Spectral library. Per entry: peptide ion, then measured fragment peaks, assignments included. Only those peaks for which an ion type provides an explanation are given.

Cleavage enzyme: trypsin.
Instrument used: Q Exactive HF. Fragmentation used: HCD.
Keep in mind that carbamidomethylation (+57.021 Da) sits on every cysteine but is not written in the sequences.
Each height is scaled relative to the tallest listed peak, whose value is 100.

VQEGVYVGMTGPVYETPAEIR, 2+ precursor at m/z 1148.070
[136.075, 8] "Imm-Y"
[175.119, 6] "y1"
[211.106, 6] "b2-NH3"
[228.134, 20] "b2"
[258.108, 6] "internal QE"
[286.140, 12] "internal EGV"
[288.203, 10] "y2"
[315.128, 5] "internal QEG"
[357.176, 8] "b3"
[386.205, 5] "a4"
[397.173, 13] "b4-NH3"
[414.199, 20] "b4"
[419.232, 6] "internal GVYV"
[449.206, 7] "internal EGVY"
[485.273, 6] "a5"
[513.268, 12] "b5"
[585.333, 24] "y5"
[648.334, 5] "a6"
[659.314, 8] "b6-NH3"
[676.336, 8] "b6"
[686.384, 23] "y6"
[815.433, 7] "y7"
[978.494, 13] "y8"
[1174.611, 32] "y10"
[1231.628, 46] "y11"
[1332.682, 45] "y12"
[1463.714, 12] "y13"
[1464.709, 12] "y13 M+1"
[1520.743, 100] "y14"
[1619.802, 33] "y15"
[1782.875, 38] "y16"
Confidence in the match: 0.99

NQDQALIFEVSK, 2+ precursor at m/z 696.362
[120.080, 12] "Imm-F"
[129.102, 25] "y1-H2O"
[147.113, 21] "y1"
[216.135, 10] "y2-H2O"
[226.082, 66] "b2-NH3"
[234.145, 53] "y2"
[243.109, 67] "b2"
[244.093, 15] "internal QD"
[249.123, 19] "internal FE-CO"
[277.118, 19] "internal FE"
[313.187, 11] "internal QAL"
[315.129, 28] "internal DQA"
[333.213, 44] "y3"
[341.109, 22] "b3-NH3"
[358.133, 26] "b3"
[376.186, 12] "internal FEV"
[390.203, 19] "internal IFE"
[428.212, 28] "internal DQAL"
[444.246, 15] "y4-H2O"
[462.256, 34] "y4"
[469.168, 10] "b4-NH3"
[486.195, 8] "b4"
[489.269, 8] "internal IFEV"
[503.285, 10] "internal LIFE"
[540.210, 12] "b5-NH3"
[557.235, 13] "b5"
[609.325, 100] "y5"
[670.322, 10] "b6"
[722.408, 72] "y6"
[835.494, 64] "y7"
[906.528, 59] "y8"
[1017.564, 17] "y9-NH3"
[1034.588, 25] "y9"
[1149.619, 62] "y10"
Confidence in the match: 0.99

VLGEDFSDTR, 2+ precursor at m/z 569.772
[120.081, 4] "Imm-F"
[158.092, 3] "y1-NH3"
[159.076, 2] "internal GE-CO"
[171.112, 5] "internal LG"
[175.118, 7] "y1"
[185.165, 57] "a2"
[187.071, 3] "internal GE"
[213.160, 16] "b2"
[270.181, 3] "b3"
[276.166, 51] "y2"
[302.099, 4] "internal GED"
[391.195, 2] "y3"
[399.220, 2] "b4"
[478.227, 6] "y4"
[625.294, 26] "y5"
[740.319, 18] "y6"
[869.365, 8] "y7"
[908.376, 6] "y8-H2O"
[926.384, 100] "y8"
[1039.471, 13] "y9"
Confidence in the match: 0.99

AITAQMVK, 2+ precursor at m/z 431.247
[129.102, 15] "y1-H2O"
[130.086, 7] "y1-NH3"
[145.097, 5] "internal TA-CO"
[147.112, 11] "y1"
[157.133, 100] "a2"
[173.092, 5] "internal TA"
[185.128, 15] "b2"
[200.103, 5] "internal AQ"
[215.138, 4] "internal IT"
[246.181, 4] "y2"
[301.151, 24] "internal TAQ"
[331.144, 4] "internal AQM"
[377.221, 14] "y3"
[487.265, 4] "y4-H2O"
[488.255, 7] "y4-NH3"
[505.282, 10] "y4"
[576.319, 15] "y5"
[677.363, 71] "y6"
Confidence in the match: 0.99

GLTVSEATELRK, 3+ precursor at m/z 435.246
[129.101, 11] "y1-H2O"
[143.118, 100] "a2"
[147.112, 11] "y1"
[171.113, 16] "b2"
[173.128, 79] "internal TV-CO"
[189.087, 12] "internal SE-CO"
[201.123, 20] "internal TV"
[217.081, 18] "internal SE"
[254.149, 9] "b3-H2O"
[416.299, 25] "y3"
[429.238, 8] "precursor-H2O 3+"
[467.254, 27] "y8 2+"
[516.791, 10] "y9 2+"
[545.341, 20] "y4"
[646.389, 36] "y5"
[699.415, 12] "y6-H2O"
[717.423, 49] "y6"
[846.471, 17] "y7"
[933.500, 74] "y8"
Confidence in the match: 0.99